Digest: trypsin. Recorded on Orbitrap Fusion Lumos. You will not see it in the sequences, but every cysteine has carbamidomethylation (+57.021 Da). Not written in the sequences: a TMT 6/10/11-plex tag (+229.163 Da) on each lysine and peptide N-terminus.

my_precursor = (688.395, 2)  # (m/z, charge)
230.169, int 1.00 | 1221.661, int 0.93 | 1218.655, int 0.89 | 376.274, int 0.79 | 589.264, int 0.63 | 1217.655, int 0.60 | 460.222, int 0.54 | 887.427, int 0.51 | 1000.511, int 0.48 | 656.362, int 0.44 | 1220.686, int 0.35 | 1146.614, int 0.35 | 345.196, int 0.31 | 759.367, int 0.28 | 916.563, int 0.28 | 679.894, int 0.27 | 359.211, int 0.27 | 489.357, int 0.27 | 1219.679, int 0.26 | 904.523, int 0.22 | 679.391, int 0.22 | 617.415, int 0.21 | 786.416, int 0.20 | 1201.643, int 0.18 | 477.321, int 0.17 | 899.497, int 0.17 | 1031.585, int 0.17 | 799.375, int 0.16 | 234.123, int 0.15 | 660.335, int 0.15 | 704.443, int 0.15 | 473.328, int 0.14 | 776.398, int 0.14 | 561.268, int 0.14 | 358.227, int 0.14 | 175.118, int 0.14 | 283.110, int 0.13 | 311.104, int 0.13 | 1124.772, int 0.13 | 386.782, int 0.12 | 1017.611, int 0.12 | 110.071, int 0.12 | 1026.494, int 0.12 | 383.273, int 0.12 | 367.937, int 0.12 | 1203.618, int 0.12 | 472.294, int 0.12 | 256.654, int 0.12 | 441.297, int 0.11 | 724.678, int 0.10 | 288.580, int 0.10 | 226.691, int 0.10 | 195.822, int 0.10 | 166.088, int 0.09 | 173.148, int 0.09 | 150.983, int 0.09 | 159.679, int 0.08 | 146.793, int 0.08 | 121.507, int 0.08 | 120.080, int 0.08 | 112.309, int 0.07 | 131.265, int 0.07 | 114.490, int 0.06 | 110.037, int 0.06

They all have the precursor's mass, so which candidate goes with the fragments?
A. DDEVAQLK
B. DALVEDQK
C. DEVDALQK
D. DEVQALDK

Answer: A

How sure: 99%
Peak assignments: 376.274 is y(1), 489.357 is y(2), 617.415 is y(3), 916.563 is y(6), 1031.585 is y(7), 345.196 is b(1), 460.222 is b(2), 589.264 is b(3), 759.367 is b(5), 887.427 is b(6), 1000.511 is b(7), 561.268 is a(3), 679.391 is p-H2O(2+), 230.169 is intact tag, 679.894 is p-H2O(2+)+i